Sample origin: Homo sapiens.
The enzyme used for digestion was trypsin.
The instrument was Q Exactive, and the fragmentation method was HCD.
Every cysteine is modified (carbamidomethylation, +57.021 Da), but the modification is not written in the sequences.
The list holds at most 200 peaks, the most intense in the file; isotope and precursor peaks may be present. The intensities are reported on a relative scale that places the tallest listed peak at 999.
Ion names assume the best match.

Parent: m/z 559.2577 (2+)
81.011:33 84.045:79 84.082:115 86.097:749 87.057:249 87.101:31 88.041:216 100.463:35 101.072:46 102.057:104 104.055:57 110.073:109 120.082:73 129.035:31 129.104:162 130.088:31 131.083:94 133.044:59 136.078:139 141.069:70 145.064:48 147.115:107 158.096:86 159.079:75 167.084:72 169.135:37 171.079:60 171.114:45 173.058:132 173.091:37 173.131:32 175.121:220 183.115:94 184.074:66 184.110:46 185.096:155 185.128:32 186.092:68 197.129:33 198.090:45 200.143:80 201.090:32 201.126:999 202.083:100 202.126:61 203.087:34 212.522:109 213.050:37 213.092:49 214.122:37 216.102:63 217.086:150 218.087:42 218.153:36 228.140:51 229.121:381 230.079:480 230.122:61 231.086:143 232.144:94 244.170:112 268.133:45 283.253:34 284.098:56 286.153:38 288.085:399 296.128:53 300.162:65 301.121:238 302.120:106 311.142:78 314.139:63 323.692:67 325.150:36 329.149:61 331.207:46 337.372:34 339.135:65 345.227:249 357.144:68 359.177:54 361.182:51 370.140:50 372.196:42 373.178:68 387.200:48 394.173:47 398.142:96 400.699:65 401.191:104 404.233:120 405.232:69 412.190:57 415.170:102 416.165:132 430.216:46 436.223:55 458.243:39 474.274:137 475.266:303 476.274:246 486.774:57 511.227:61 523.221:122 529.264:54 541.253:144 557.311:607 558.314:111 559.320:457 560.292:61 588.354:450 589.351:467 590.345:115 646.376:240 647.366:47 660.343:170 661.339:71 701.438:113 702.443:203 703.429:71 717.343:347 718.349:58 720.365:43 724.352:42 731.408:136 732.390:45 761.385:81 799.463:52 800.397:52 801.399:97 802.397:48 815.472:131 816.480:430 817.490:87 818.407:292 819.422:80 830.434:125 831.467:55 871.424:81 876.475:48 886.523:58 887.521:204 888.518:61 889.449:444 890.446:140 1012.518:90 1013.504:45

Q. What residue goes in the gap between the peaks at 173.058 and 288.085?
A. The step is 115.027; aspartate (D) has residue mass 115.027 and matches it.

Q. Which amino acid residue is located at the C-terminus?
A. That is arginine (R).

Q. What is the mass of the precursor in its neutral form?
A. 1116.501 Da = 2 × (m/z − 1.00728).

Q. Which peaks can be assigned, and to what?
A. y1 = 175.121 | y3 = 345.227 | y5 = 557.311 | y6 = 717.343 | y6^2 = 359.177 | y7 = 830.434 | b2 = 173.058 | b3 = 288.085 | y1-NH3 = 158.096 | a1 = 88.041 | a2 = 145.064 | imm. L/I = 86.097 | imm. C(cam) = 133.044 | imm. L/I iso1 = 87.101 | y5 iso1 = 558.314 | y6 iso1 = 718.349

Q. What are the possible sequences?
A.
  DGDLCPDGIR [0.99]

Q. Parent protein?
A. Cation-independent mannose-6-phosphate receptor (IGF2R, P11717), residues 1457 to 1466.

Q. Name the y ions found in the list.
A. y1, y3, y5, y6 and y7.

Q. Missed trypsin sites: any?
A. None were missed.

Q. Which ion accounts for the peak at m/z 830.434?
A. The signal at m/z 830.434 corresponds to y7, namely the last 7 residues (LCPDGIR), charge 1+.